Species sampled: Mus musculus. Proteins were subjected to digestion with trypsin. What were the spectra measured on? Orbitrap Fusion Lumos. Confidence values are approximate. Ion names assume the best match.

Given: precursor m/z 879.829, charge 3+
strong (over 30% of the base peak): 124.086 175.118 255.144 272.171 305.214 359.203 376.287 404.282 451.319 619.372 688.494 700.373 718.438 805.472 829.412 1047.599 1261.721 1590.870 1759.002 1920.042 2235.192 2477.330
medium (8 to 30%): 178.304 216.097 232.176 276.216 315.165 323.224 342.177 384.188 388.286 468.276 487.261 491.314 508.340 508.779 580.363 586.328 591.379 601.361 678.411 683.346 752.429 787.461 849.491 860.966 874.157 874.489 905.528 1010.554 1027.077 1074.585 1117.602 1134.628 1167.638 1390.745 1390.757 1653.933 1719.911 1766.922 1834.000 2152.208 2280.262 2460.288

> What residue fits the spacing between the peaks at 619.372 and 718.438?
The peaks are 99.066 apart, matching valine (V) with residue mass 99.068.

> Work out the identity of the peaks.
175.118 → y1
272.171 → y2
359.203 → y3
487.261 → y4
586.328 → y5
700.373 → y6
829.412 → y7
1261.721 → y8
1390.757 → y9
752.429 → y10^2
1590.870 → y11
1719.911 → y12
1920.042 → y14
1117.602 → y17^2
404.282 → b1
491.314 → b2
619.372 → b3
718.438 → b4
805.472 → b5
1047.599 → b7
1134.628 → b8
255.144 → y2-NH3
342.177 → y3-NH3
683.346 → y6-NH3
601.361 → b3-H2O
787.461 → b5-H2O
376.287 → a1
591.379 → a3
874.157 → precursor-NH3^3
216.097 → int(SQ)
315.165 → int(SQV)
305.214 → whole tag
874.489 → precursor-NH3^3 M+1

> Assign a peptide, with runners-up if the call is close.
[+304.2071]-VSQVSLESLEK[+304.2071]ENVQSPR - high, 99%

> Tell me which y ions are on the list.
y1, y2, y3, y4, y5, y6, y7, y8, y9, y10, y11, y12, y14 and y17.

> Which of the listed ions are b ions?
b1, b2, b3, b4, b5, b7 and b8.

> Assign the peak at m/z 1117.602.
m/z: 1117.602 | Ion: y17^2 | Description: the last 17 residues (SQVSLESLEKENVQSPR), charge 2+